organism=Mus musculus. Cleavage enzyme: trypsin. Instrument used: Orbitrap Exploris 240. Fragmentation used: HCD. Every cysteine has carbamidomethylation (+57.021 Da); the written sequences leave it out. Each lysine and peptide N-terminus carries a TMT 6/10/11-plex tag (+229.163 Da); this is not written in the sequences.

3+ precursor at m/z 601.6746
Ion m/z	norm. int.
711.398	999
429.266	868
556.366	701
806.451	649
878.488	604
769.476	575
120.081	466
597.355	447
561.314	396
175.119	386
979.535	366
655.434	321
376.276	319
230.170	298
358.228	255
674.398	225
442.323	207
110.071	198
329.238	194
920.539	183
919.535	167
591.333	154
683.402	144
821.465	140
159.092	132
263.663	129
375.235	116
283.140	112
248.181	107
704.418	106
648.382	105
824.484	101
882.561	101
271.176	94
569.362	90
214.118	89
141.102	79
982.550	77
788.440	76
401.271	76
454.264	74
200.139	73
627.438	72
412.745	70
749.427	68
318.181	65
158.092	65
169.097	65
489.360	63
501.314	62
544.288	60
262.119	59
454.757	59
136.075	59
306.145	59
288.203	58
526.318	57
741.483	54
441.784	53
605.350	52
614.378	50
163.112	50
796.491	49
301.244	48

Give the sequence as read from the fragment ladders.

The precursor is at m/z 601.6746, its charge is 3+, and its neutral mass is 1802.002 Da.

With water plus a proton (19.018) as the starting point, the y ladder from the C-terminus reads:
y1 175.119: +156.101 = R
y2 288.203: +113.084 = L/I
y3 375.235: +87.032 = S
y4 561.314: +186.079 = W
y5 674.398: +113.084 = L/I
y6 821.465: +147.067 = F
y7 878.488: +57.023 = G
y8 979.535: +101.047 = T
The last y ion falls 823.47 short of MH+, which corresponds to unidentified residues

b series from the N-terminal end, starting value H+ (1.007):
b1 358.228: +357.221 = Q with the terminal +229.16
b2 429.266: +71.038 = A
b3 526.318: +97.052 = P
b4 597.355: +71.037 = A
b5 711.398: +114.043 = N
b6 824.484: +113.086 = L/I
b8 982.550: +158.066 = maybe A + S, or G + T; order not shown

With a calculated mass of 1802.004 Da, QAPANLTGFLWSLR is the matched peptide. The steps do not tell L from I, so the letters chosen there are not shown by the ladders.

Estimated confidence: very high, 99%
Annotated peaks:
- b5+, 711.398
- b2+, 429.266
- y7+, 878.488
- Imm-F, 120.081
- b4+, 597.355
- y4+, 561.314
- y1+, 175.119
- y8+, 979.535
- tag ion, 230.170
- b1+, 358.228
- y5+, 674.398
- a5+, 683.402
- y6+, 821.465
- Imm-W, 159.092
- y3+, 375.235
- internal PAN, 283.140
- b6+, 824.484
- y2-NH3+, 271.176
- a4+, 569.362
- internal AP-CO, 141.102
- b8+, 982.550
- a2+, 401.271
- internal GFL, 318.181
- y1-NH3+, 158.092
- internal AP, 169.097
- y4-NH3+, 544.288
- internal TGF, 306.145
- y2+, 288.203
- b3+, 526.318
- a6+, 796.491
Looks chimeric with: VINVNLIGTFNVIR, charge 3, m/z 601.04; its peaks: b2+ 442.323, y4+ 501.314, b3+ 556.366, y5+ 648.382, b4+ 655.434, y6+ 749.427, b5+ 769.476, y7+ 806.451, b6+ 882.561, y8+ 919.535